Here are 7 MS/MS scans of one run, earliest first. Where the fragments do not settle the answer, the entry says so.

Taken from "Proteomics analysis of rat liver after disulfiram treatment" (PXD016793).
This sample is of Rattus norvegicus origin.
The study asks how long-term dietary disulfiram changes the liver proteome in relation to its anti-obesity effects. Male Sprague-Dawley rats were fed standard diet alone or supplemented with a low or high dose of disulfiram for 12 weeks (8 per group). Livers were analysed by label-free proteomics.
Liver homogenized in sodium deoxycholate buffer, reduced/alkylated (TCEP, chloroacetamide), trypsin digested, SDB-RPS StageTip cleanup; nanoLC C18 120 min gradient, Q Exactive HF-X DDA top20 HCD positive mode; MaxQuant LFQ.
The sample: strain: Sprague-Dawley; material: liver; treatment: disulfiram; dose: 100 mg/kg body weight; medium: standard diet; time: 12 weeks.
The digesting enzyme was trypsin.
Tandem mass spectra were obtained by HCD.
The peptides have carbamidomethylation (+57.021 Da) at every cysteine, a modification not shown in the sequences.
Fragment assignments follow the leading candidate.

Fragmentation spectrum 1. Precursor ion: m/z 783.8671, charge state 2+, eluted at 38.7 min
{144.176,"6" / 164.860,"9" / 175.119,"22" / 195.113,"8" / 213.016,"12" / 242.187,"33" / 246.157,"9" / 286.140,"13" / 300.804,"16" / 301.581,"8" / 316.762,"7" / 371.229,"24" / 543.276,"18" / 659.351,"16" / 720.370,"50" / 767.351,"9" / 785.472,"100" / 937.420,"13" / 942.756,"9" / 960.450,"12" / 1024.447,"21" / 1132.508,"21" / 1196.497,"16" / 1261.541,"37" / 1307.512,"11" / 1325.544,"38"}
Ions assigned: 175.119 (y1); 242.187 (b2); 246.157 (y2); 371.229 (b3); 543.276 (b5); 659.351 (y6); 937.420 (y8); 960.450 (y9-CH4SO); 1024.447 (y9); 1132.508 (y11-CH4SO); 1196.497 (y11); 1261.541 (y12-CH4SO); 1307.512 (y12-H2O); 1325.544 (y12)
Top hit: LKEGDSMM[Oxidation]GEQVAR
Assignment confidence: tentative, 60%
Alternative assignments: LKEGDSM[Oxidation]MGEQVAR [tentative, 40%]
The peaks do not settle the modification site.
Protein match: Prostaglandin reductase 1 (Ptgr1, P97584) | Observed mass: 1565.720 Da

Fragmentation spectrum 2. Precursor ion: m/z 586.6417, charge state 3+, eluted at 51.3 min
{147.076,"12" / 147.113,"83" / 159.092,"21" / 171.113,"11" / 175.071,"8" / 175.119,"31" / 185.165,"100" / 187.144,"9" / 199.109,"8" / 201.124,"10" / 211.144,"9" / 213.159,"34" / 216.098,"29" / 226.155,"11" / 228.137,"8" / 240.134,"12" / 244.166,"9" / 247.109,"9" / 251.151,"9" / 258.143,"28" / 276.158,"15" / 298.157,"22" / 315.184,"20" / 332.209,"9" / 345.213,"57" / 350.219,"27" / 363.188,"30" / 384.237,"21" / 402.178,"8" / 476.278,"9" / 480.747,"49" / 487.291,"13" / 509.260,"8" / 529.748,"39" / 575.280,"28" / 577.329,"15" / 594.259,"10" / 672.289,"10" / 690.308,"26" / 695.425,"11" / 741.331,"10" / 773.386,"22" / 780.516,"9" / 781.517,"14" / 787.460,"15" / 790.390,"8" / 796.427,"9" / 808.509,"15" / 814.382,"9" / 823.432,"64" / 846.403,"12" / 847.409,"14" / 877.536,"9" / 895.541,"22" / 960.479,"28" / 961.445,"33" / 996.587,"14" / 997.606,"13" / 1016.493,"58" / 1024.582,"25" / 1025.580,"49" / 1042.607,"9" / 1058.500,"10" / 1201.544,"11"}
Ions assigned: 147.113 (y1); 159.092 (immonium W); 185.165 (a2); 213.159 (b2); 345.213 (y3); 402.178 (internal-SQW); 773.386 (y13(2+)); 790.390 (y7); 1016.493 (y9)
Top hit: VLSQWKPEDSKDPTK
Assignment confidence: good, 90%
Chemical formula: C78H124N20O26 | Matched intensity: 29% | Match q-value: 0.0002 | Protein match: Kynurenine/alpha-aminoadipate aminotransferase, mitochondrial (Aadat, Q64602) | Observed mass: 1756.903 Da
Likely also present: LNRPLTLSEK [z=2] - 363.188 (y3); 384.237 (b3); 695.425 (b6); 787.460 (y7); 808.509 (b7); 895.541 (b8); 1024.582 (b9)

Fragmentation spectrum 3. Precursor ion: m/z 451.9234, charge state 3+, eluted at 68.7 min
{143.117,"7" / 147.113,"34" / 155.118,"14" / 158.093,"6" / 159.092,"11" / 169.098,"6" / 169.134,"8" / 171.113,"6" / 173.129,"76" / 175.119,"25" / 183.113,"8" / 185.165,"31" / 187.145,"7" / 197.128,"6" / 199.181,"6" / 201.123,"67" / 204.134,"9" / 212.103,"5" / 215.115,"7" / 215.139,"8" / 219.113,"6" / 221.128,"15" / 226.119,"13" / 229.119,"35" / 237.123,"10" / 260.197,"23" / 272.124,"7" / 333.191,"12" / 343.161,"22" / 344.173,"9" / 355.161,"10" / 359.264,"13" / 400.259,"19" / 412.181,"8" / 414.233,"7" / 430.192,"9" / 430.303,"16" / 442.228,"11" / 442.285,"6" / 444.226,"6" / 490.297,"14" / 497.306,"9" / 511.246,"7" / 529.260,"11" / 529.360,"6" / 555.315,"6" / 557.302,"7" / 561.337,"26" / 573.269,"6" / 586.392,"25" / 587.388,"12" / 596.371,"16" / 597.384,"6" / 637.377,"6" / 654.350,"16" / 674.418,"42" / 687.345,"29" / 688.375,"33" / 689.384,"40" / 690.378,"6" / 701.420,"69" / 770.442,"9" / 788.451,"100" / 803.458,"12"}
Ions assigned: 147.113 (y1); 159.092 (immonium W); 333.191 (y2); 344.173 (y5(2+)); 400.259 (b4); 444.226 (y3-H2O); 497.306 (b5); 573.269 (y4-NH3); 596.371 (b6); 687.345 (y5)
Top hit: KLTGPVAPQEWK
Assignment confidence: good, 90%
Chemical formula: C63H100N16O17 | Matched intensity: 13% | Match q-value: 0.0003 | Protein match: Transferrin receptor protein 2 (Tfr2, B2GUY2) | Observed mass: 1352.748 Da

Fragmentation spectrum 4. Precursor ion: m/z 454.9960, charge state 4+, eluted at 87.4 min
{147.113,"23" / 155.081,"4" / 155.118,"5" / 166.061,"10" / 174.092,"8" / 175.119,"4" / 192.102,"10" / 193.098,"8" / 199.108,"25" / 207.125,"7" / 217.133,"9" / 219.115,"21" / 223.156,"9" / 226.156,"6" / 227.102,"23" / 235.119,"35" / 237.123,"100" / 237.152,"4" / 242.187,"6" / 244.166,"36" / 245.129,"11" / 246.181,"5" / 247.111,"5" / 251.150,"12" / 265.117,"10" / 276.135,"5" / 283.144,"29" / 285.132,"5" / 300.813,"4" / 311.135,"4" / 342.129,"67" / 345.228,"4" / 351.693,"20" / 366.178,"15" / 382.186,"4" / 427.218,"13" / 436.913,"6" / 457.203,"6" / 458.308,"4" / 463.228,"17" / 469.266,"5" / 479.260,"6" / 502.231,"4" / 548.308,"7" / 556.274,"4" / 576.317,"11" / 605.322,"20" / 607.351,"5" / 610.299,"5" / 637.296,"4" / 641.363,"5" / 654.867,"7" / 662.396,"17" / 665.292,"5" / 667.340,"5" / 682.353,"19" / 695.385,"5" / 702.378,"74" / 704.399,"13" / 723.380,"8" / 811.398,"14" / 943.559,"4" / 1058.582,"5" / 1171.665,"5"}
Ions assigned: 147.113 (y1); 237.123 (a2); 246.181 (y2); 247.111 (b2-H2O); 265.117 (b2); 351.693 (y7(2+)); 366.178 (internal-HLD); 382.186 (internal-FPH); 436.913 (y12(3+)); 457.203 (internal-PGSSQ); 463.228 (internal-PHLD); 469.266 (y13(3+)); 479.260 (internal-HLDL); 548.308 (y5); 556.274 (internal-PGSSQV); 576.317 (internal-PHLDL); 605.322 (y6); 654.867 (y12(2+)); 702.378 (y7); 943.559 (y9); 1058.582 (y10); 1171.665 (y11)
Top hit: TYFPHLDLKPGSSQVK
Assignment confidence: firm, 99%
Chemical formula: C84H129N21O24 | Matched intensity: 42% | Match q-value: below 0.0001 | Protein match: Globin d1 (Hbq1b, A0A1K0GGD5) | Observed mass: 1815.955 Da

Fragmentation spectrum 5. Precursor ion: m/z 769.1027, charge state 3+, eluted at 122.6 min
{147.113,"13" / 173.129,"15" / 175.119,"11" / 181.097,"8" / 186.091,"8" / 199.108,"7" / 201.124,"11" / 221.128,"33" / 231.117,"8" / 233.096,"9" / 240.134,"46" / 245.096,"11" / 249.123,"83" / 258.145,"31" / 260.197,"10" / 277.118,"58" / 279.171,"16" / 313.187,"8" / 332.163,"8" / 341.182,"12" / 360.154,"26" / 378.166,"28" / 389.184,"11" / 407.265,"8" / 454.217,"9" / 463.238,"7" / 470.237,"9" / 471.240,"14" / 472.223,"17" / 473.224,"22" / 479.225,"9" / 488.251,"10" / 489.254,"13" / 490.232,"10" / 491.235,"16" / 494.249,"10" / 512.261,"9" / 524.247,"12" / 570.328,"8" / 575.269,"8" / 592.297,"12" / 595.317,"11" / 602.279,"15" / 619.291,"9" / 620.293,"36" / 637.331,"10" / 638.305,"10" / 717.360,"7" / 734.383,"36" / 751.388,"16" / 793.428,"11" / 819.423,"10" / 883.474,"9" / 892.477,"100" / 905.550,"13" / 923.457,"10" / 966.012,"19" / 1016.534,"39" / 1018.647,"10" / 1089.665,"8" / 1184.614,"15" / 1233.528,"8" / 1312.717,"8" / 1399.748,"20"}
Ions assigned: 147.113 (y1); 260.197 (y2); 717.360 (b6); 905.550 (y7); 1018.647 (y8); 1089.665 (y9)
Top hit: FRLENGKEELALYQIQLLK
Assignment confidence: fair, 80%
Observed mass: 2304.286 Da
Likely also present: FETFPTSVSKDELEKYFIK [z=3] - 277.118 (b2); 378.166 (b3); 407.265 (y3); 570.328 (y4); 1184.614 (y9); 1312.717 (y10); 1399.748 (y11)

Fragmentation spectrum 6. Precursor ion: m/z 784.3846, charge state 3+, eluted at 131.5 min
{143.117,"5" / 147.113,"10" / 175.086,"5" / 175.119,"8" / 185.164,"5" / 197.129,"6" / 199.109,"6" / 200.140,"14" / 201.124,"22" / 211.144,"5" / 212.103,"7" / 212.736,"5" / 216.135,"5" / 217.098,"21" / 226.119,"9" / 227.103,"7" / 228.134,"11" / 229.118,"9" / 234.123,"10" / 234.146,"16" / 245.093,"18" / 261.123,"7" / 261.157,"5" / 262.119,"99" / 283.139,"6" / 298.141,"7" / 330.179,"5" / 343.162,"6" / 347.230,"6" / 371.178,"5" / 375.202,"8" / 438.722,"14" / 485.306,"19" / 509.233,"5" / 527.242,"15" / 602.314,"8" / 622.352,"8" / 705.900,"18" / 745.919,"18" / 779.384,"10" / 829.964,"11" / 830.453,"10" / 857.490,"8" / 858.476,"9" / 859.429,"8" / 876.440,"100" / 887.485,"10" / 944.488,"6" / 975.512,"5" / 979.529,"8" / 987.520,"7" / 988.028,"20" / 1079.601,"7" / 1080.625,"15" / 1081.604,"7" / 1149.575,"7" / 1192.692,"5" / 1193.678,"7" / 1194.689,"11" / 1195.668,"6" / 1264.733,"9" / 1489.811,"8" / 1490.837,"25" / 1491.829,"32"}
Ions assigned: 175.119 (y1); 201.124 (a2); 229.118 (b2); 343.162 (b3); 371.178 (internal-PIC); 438.722 (y7(2+)); 527.242 (b5-H2O); 779.384 (y6); 876.440 (y7); 975.512 (y8); 1149.575 (y10)
Top hit: DINTTPICSSLSSVPPTFQMR
Assignment confidence: good, 90%
Chemical formula: C100H163N27O34S2 | Matched intensity: 25% | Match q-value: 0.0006 | Protein match: Cytochrome P450 2C13, male-specific (Cyp2c13, P20814) | Observed mass: 2350.132 Da
Likely also present: FNISNGGPAPEAITDKIFQISK [z=3] - 147.113 (y1); 234.146 (y2); 262.119 (b2); 347.230 (y3); 375.202 (b3); 622.352 (y5); 1192.692 (y10)

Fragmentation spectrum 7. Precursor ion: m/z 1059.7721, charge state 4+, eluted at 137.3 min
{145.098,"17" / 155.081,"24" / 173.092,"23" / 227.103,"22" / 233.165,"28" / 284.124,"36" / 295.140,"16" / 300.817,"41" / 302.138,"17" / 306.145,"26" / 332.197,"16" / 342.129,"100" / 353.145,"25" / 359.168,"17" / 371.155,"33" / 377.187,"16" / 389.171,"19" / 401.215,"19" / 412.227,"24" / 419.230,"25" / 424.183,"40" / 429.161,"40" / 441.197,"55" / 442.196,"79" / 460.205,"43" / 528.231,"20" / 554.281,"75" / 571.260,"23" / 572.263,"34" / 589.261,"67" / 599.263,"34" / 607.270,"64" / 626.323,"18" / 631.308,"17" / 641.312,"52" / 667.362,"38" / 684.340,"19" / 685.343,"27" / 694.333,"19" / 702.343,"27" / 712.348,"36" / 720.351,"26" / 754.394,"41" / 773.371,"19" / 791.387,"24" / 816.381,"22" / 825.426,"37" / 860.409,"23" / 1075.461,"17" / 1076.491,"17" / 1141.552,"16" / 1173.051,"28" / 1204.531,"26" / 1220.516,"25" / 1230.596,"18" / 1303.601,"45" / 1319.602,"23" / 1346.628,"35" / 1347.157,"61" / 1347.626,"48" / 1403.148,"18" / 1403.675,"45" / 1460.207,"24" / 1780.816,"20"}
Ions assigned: 145.098 (a2); 155.081 (b2-H2O); 173.092 (b2); 284.124 (b3-H2O); 302.138 (b3); 306.145 (internal-SAF); 332.197 (internal-AFI); 342.129 (internal-PED); 359.168 (y9(3+)); 371.155 (b4-H2O); 389.171 (b4); 412.227 (y4); 419.230 (internal-SAFI); 429.161 (internal-SPED); 441.197 (internal-PEDV); 442.196 (b5-H2O); 460.205 (b5); 554.281 (internal-PEDVL); 572.263 (y5); 589.261 (b6-H2O); 607.270 (b6); 685.343 (y6); 702.343 (b7-H2O); 720.351 (b7); 773.371 (b8-H2O); 791.387 (b8); 816.381 (y7); 860.409 (b9-H2O); 1173.051 (y20(2+)); 1204.531 (y10); 1303.601 (y11); 1346.628 (y23(2+))
Top hit: ATESAFIASPEDVLISFLPLAHM[Oxidation]FETVVECVMLCHGAK
Assignment confidence: good, 90%
Chemical formula: C189H295N45O57S4 | Matched intensity: 56% | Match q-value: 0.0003 | Protein match: Long-chain-fatty-acid--CoA ligase 1 (Acsl1, P18163) | Observed mass: 4235.059 Da